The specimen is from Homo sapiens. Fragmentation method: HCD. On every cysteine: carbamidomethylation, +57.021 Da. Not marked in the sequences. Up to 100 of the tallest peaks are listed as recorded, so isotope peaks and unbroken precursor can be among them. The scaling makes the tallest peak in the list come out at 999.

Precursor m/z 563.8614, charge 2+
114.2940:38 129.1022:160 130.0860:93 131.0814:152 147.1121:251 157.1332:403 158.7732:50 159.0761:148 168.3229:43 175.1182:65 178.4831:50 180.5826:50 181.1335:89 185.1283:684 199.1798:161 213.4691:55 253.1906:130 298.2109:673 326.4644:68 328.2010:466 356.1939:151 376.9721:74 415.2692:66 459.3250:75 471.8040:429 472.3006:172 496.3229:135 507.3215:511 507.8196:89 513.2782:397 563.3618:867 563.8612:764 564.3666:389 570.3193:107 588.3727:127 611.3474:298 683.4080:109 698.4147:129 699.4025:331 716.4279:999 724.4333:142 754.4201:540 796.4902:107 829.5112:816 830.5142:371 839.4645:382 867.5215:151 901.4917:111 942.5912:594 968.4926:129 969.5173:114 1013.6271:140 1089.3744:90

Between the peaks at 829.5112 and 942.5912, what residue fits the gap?
Subtraction gives 113.0800, which matches the residue mass of leucine or isoleucine (L/I) (113.0841).

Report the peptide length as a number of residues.
9 residues.

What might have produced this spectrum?
LALLQERRK
Estimated probability: 0.90
Next best: n/a

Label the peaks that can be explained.
  147.1121 y1
  459.3250 y3
  588.3727 y4
  716.4279 y5
  829.5112 y6
  942.5912 y7
  471.8040 y7²⁺
  1013.6271 y8
  507.3215 y8²⁺
  185.1283 b2
  298.2109 b3
  129.1022 y1-H2O
  130.0860 y1-NH3
  698.4147 y5-H2O
  699.4025 y5-NH3
  157.1332 a2
  563.8612 parent²⁺
  507.8196 y8²⁺ 13C
  564.3666 parent²⁺ 13C
  830.5142 y6 13C

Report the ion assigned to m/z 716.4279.
The ion observed at m/z 716.4279 is y5. It represents the last 5 residues (QERRK), charge 1+.